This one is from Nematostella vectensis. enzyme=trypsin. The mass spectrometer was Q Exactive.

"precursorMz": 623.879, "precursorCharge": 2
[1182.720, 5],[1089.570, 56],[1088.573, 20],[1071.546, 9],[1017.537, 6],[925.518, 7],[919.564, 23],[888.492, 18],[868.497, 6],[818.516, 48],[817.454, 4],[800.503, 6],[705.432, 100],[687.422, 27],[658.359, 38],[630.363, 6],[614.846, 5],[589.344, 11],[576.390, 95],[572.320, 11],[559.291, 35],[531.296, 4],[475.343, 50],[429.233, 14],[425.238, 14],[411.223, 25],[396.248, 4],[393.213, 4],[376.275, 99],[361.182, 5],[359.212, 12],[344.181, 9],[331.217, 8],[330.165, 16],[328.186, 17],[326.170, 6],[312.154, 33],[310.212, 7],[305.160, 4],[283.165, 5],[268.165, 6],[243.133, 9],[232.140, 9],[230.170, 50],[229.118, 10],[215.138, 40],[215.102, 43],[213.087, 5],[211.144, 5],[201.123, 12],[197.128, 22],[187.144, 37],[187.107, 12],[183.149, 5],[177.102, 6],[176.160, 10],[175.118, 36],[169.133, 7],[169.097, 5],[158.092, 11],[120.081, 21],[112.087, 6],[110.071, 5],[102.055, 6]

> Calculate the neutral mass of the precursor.
The m/z less the proton mass (1.00728), all multiplied by 2, is 1245.743 Da.

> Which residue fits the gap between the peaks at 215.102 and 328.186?
The residue matching the gap of 113.084 is leucine or isoleucine (L/I), residue mass 113.084.

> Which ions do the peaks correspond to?
- 102.06: immonium E
- 187.11: a2
- 187.14: internal LT-CO
- 197.13: internal LT-H2O
- 201.12: internal TV
- 215.10: b2
- 215.14: internal LT
- 229.12: internal DL
- 230.17: intact tag
- 243.13: internal LE
- 312.15: internal DLT-H2O
- 326.17: internal TLE-H2O
- 328.19: b3
- 330.17: internal DLT
- 344.18: internal TLE
- 376.28: y1
- 411.22: b4-H2O
- 429.23: b4
- 475.34: y2
- 576.39: y3
- 687.42: y4-H2O
- 705.43: y4
- 800.50: y5-H2O
- 818.52: y5
- 919.56: y6

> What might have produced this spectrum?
{"VDLTLETVK[TMT6plex]": "99%"}

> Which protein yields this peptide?
Uncharacterized protein (NEMVEDRAFT_v1g207976, A7S7G8), residues 196 to 204.